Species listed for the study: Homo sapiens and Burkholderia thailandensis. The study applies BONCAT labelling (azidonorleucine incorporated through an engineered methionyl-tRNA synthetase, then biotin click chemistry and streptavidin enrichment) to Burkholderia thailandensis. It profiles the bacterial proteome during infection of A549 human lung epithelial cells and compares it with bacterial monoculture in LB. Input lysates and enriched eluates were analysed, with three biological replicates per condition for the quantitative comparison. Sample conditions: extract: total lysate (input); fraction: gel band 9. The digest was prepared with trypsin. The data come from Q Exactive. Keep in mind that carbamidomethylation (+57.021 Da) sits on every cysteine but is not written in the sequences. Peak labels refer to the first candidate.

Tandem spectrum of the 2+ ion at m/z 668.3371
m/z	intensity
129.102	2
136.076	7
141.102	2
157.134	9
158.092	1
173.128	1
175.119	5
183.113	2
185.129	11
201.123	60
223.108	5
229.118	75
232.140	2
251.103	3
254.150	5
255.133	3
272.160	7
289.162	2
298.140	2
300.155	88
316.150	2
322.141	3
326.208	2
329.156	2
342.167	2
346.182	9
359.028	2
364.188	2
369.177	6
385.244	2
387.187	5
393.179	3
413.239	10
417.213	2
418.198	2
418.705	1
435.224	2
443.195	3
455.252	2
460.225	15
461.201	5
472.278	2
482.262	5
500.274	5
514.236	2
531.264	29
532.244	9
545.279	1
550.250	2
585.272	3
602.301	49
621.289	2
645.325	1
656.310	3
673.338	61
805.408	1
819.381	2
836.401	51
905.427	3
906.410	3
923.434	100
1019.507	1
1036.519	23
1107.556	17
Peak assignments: y1 +R (175.119); y2 +G (232.140); y3 +G (289.162); y4 +G (346.182); y5 +N (460.225); y6 +A (531.264); y7 +A (602.301); y8 +A (673.338); y9 +Y (836.401); y9++ (418.705); y10 +S (923.434); y11 +L (1036.519); y12 +A (1107.556); b2 +DI (229.118); b3 +A (300.155); b4 +L (413.239); b5 +S (500.274); b8 +YAA (805.408); y1-NH3 (158.092); y4-NH3 (329.156); y5-NH3 (443.195); y6-NH3 (514.236); y7-NH3 (585.272); y8-NH3 (656.310); y9-NH3 (819.381); y10-H2O (905.427); y10-NH3 (906.410); y12-H2O++ (545.279); b5-H2O (482.262); b6-H2O (645.325); a2 (201.123); a3 (272.160); a4 (385.244); a5 (472.278); internal-IA-CO (157.134); internal-IA (185.129); internal-SY-CO (223.108); internal-SY (251.103); internal-SYA (322.141); internal-LSY (364.188); internal-SYAA (393.179); internal-ALSY (435.224); imm. Y (136.076)
Potential peptides:
1. DIALSYAAANGGGR | 99%
Modifications: none
Chemical formula: C56H90N18O20
Calculated mass: 1334.6579 Da
Share of listed intensity explained: 92%
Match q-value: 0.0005
Protein match: Ketol-acid reductoisomerase (NADP(+)) (ilvC, Q2SZP8)
Residues: 162-175
Organism: Burkholderia thailandensis